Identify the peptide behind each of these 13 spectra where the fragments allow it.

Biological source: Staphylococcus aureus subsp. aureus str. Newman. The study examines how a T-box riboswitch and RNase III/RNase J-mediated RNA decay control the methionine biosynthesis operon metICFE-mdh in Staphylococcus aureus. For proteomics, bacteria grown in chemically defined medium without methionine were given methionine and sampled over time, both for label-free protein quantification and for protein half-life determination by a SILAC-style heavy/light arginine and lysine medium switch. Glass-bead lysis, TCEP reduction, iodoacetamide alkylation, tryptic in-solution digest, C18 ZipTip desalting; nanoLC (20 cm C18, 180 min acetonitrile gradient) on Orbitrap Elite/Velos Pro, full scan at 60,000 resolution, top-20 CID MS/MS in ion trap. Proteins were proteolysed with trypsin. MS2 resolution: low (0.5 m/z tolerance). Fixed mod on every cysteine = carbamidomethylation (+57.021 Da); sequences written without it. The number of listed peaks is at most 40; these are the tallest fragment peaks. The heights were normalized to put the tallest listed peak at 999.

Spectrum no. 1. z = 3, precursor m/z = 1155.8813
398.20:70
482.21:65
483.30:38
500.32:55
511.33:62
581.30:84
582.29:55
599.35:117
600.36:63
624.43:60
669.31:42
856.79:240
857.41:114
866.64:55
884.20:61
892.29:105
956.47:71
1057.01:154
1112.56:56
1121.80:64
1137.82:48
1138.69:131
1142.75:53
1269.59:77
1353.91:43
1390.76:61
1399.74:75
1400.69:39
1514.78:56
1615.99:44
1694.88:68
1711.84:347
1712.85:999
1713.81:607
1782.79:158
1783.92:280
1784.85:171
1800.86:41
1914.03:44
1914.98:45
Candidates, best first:
- ETGEVK(+8)EQEVFMGDFPLMTDTGTFVINGAER(+10) (prob. 0.60)
- other (prob. 0.40)
Peaks accounted for:
624.43 → a6
669.31 → y6
857.41 → y16-H2O++
866.64 → y16++
892.29 → b8-NH3
1390.76 → y13

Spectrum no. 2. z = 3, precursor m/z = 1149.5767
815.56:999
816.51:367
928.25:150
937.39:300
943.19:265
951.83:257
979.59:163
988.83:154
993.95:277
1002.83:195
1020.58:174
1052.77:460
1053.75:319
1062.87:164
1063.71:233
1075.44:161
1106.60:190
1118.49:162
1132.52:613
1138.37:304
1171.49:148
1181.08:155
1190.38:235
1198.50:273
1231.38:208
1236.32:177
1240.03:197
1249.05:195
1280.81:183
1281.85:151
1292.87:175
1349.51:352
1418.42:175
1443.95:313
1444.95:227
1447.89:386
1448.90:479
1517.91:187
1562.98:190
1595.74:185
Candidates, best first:
- EIQQNHNLEHGFDLTNLYEVTK(+8)PYIAEGR(+10) (prob. 0.90)
Mods: a heavy SILAC label on K22 and a heavy SILAC label on R29 | Intensity explained: 55% | Source protein: Glutamate synthase, large subunit (gltB, A0A0H3KEH4) | Order taken from the database: E1-H6, N7-E9, H10-F12, L14-L17, E19-V20, P23-R29
Peaks accounted for:
815.56 → y7
816.51 → y7 isotope
937.39 → b16-H2O++
943.19 → y16++
951.83 → y8
1002.83 → b17++ or b25+++
1052.77 → y9
1053.75 → y9 isotope
1106.60 → b9
1171.49 → y20++
1198.50 → b20++
1249.05 → b21++
1280.81 → y11
1281.85 → y11 isotope
1349.51 → y23++
1443.95 → y12
1444.95 → y12 isotope
1447.89 → b12
1562.98 → b13

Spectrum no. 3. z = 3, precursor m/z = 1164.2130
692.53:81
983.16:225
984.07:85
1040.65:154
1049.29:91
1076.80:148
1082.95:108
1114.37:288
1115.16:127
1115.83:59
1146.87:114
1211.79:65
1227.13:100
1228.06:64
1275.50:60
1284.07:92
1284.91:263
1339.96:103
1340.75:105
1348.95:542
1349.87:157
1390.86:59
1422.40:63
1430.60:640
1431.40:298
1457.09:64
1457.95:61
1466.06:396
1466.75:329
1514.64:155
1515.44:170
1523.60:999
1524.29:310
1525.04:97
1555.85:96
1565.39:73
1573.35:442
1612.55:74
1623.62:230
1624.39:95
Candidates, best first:
- MNTVDAYENLLFDCLK(+8)GDATNFTHWEELK(+8) (prob. 0.99)
Mods: a heavy SILAC label on K16 and a heavy SILAC label on K29 | Intensity explained: 53% | Source protein: Glucose-6-phosphate 1-dehydrogenase (zwf, A0A0H3KGM7) | Order taken from the database: M1-N2, T3-V4, C14-K16, G17-D18, A19-T20, N21-E27, L28-K29
Peaks accounted for:
692.53 → y11++
983.16 → y16++
1040.65 → y17++
1082.95 → y27+++
1114.37 → y18++
1211.79 → y9
1227.13 → y20++
1284.07 → y21++
1348.95 → y22++
1430.60 → y23++
1466.06 → y24++
1523.60 → y25++
1555.85 → y13
1612.55 → b27++
1623.62 → y27++

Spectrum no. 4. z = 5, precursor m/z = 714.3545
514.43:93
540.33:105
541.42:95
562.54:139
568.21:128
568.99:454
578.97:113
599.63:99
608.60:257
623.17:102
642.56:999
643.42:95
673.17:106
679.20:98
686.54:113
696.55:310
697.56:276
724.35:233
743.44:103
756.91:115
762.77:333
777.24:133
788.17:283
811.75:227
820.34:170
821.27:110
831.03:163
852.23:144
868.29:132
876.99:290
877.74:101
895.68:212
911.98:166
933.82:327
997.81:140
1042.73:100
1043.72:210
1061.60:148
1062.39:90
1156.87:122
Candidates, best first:
- DQHDGVYK(+8)FPEEVSLLQQYFGPAHQQAYVR(+10) (prob. 0.90)
Mods: a heavy SILAC label on K8 and a heavy SILAC label on R30 | Intensity explained: 43% | Source protein: Bacterial luciferase family protein (NWMN_1525, A0A0H3K8V4) | Order taken from the database: D1-S14, Q18-Y19, P22-R30
Peaks accounted for:
540.33 → y9++
568.99 → y10++
642.56 → y11++
762.77 → b19+++
788.17 → y13++
820.34 → b14++
876.99 → b15++
933.82 → b16++
997.81 → b17++
1061.60 → b18++ or y9-H2O

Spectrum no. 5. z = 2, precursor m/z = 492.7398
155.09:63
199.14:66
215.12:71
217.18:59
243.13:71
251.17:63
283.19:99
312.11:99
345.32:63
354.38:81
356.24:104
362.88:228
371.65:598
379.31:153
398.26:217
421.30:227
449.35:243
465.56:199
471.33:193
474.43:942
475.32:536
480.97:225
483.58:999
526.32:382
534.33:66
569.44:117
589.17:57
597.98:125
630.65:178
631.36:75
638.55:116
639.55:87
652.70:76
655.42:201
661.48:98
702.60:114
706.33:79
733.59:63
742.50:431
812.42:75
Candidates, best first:
- EISEQDQK(+8) (prob. 0.99)
Mods: a heavy SILAC label on K8 | Intensity explained: 47% | Source protein: ATP synthase subunit b (atpF, A6QIV1) | Order taken from the database: E1-I2
Peaks accounted for:
155.09 → y1
215.12 → a2
243.13 → b2
283.19 → y2
312.11 → b3-H2O
362.88 → y6-H2O++
371.65 → y6++
398.26 → y3
483.58 → prec-H2O++
526.32 → y4
569.44 → b5-H2O
655.42 → y5
702.60 → b6
742.50 → y6
812.42 → b7-H2O

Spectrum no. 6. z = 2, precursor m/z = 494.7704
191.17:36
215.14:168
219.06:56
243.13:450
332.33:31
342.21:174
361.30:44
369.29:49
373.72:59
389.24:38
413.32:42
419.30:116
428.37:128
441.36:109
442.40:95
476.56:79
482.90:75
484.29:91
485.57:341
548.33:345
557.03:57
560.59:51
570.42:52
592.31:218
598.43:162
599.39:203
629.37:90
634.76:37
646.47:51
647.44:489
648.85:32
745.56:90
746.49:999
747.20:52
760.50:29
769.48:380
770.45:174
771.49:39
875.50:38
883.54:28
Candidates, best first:
- LEVVESFR(+10) (prob. 0.99)
Mods: a heavy SILAC label on R8 | Intensity explained: 60% | Order taken from the database: F7-R8
Peaks accounted for:
215.14 → a2
243.13 → b2
332.33 → y2
342.21 → b3
373.72 → y6++
413.32 → a4
419.30 → y3
441.36 → b4
485.57 → prec-H2O++
548.33 → y4
570.42 → b5
629.37 → y5-H2O or a6
647.44 → y5
746.49 → y6
875.50 → y7

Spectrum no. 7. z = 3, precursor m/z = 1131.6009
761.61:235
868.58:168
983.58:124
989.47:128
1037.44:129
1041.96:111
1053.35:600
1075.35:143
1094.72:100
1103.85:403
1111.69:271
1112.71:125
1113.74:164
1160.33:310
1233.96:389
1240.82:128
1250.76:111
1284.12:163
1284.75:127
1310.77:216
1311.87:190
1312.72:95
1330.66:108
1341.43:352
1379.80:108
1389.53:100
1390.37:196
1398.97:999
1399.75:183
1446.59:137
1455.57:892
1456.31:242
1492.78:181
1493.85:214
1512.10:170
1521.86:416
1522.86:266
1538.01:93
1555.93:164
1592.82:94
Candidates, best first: none found

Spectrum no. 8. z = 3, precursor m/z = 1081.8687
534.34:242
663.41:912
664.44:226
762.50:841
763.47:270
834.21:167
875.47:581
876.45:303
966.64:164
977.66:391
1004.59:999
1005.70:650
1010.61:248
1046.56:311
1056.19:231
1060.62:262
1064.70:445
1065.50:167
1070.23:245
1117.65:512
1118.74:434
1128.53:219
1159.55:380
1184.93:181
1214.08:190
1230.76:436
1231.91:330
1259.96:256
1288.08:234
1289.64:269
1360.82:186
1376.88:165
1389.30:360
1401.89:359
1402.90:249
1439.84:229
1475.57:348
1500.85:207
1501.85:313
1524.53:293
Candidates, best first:
- LEQYEVLKADGNYVQAHNHIAALNEQM(ox)K with an M+1 precursor (prob. 0.50)
- other (prob. 0.50)
Peaks accounted for:
534.34 → b4
663.41 → b5
664.44 → b5 isotope
762.50 → b6 or b13++
875.47 → b7
876.45 → b7 isotope
1184.93 → y21++
1289.64 → b23++
1360.82 → b12
1475.57 → b26++
1500.85 → y26++

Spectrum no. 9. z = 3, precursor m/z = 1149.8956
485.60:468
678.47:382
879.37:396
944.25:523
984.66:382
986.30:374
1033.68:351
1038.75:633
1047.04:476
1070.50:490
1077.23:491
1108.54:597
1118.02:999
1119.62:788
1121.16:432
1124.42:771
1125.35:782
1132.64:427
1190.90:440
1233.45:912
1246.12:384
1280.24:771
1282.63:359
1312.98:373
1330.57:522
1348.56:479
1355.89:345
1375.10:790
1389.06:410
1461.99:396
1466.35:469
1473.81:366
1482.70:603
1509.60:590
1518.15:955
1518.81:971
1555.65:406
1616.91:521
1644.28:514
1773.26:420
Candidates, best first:
- LPIDTYWTTNYDCMIEKALDSEGRIVDVK with an M+2 precursor (prob. 0.25)
- other (prob. 0.75)
Peaks accounted for:
944.25 → b15++
1108.54 → b18++
1121.16 → y19++
1330.57 → b22++

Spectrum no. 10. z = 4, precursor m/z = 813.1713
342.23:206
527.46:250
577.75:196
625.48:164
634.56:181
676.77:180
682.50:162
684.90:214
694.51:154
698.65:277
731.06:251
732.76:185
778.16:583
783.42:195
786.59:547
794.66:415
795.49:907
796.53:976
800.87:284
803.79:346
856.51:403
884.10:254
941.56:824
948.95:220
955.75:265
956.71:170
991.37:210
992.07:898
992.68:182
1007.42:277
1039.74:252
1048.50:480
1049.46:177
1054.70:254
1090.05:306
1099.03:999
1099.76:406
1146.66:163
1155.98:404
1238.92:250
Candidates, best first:
- M(ox)K(+8)DTQLAQITLTDDSTGAIANPIHLSTAYK(+8) (prob. 0.90)
Mods: oxidation on M1, a heavy SILAC label on K2 and a heavy SILAC label on K30 | Intensity explained: 38% | Source protein: homocysteine desulfhydrase (NWMN_0351, A0A0H3KEB2) | Order taken from the database: M1-I9, D14-S15, T16-K30
Peaks accounted for:
527.46 → b9++
577.75 → b10++
634.56 → b11++
684.90 → b12++
783.42 → y15++
884.10 → y17++
941.56 → y18++
992.07 → y19++
1039.74 → y20-H2O++
1048.50 → y20++
1099.03 → y21++
1146.66 → b22-H2O++ or y22-H2O++
1155.98 → y22++ or b22++

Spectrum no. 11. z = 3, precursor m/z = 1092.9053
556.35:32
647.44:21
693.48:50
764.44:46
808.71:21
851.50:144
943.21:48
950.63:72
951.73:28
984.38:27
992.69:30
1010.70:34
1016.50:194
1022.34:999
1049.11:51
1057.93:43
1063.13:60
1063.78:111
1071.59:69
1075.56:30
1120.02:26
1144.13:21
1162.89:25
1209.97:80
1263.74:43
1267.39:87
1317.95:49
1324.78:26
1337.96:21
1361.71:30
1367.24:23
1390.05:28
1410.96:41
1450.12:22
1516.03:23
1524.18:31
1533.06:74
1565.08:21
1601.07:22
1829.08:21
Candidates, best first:
- VIPFWTDHISQYLLDGQTVLVSAHGNSIR(+10) (prob. 0.99)
Mods: a heavy SILAC label on R29 | Intensity explained: 77% | Source protein: 2,3-bisphosphoglycerate-dependent phosphoglycerate mutase (gpmA, A6QJQ5) | Order taken from the database: V1-I2, P3-F4, H8-Q11, Y12-D15, G16-Q17, T18-V19, N26-R29
Peaks accounted for:
556.35 → y5
693.48 → y6
764.44 → y7
851.50 → y8
950.63 → y9
951.73 → y9 isotope
1016.50 → y27-H2O+++
1022.34 → y27+++
1049.11 → b18-H2O++
1063.78 → y10
1209.97 → y22++
1263.74 → y12
1267.39 → y23++
1317.95 → y24++
1324.78 → b11
1390.05 → b25++
1410.96 → y25++
1533.06 → y27++
1829.08 → b15

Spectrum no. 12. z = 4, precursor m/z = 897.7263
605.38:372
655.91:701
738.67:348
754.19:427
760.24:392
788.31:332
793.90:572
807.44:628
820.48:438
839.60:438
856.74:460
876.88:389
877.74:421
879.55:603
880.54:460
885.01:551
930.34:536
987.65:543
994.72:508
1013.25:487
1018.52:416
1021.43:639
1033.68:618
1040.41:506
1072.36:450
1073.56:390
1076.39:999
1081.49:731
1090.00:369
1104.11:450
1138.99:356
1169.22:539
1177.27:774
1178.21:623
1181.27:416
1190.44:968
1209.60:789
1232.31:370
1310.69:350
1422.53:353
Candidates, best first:
- FNGQLVDLTK(+8)PLETDGSIEIVTPGSEEALEVLR(+10) (prob. 0.60)
- other (prob. 0.40)
Peaks accounted for:
839.60 → y7
1033.68 → b19++
1090.00 → b20++
1190.44 → b22++
1209.60 → y11
1310.69 → y12

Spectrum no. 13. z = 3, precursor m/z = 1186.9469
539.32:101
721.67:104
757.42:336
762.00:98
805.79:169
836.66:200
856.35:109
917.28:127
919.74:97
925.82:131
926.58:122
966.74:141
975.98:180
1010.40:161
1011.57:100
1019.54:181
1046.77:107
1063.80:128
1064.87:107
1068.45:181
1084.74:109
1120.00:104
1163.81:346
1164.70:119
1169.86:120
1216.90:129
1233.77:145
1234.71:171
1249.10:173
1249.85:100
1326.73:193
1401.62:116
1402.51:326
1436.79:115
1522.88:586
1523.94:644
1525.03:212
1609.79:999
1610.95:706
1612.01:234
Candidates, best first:
- QVDPNK(+8)FLIGIGQTEMAVSPVNQDIVSMGANAAK(+8) (prob. 0.90)
Mods: a heavy SILAC label on K6 and a heavy SILAC label on K34 | Intensity explained: 61% | Source protein: 3-hydroxy-3-methylglutaryl coenzyme A synthase (mvaS, A0A0H3KAI2) | Order taken from the database: Q1-I9, G10-I11, G12-V18, P20-V21, N22-Q23, D24-V26, S27-M28, G29-K34
Peaks accounted for:
539.32 → y6
757.42 → y8
762.00 → y15++
917.28 → b17-H2O++
966.74 → b18-H2O++
975.98 → b18++
1063.80 → b9
1064.87 → b9 isotope
1084.74 → y11
1163.81 → y23++
1233.77 → b11
1249.10 → y25++
1326.73 → y13
1401.62 → b26++
1522.88 → y15
1523.94 → y15 isotope
1609.79 → y16
1610.95 → y16 isotope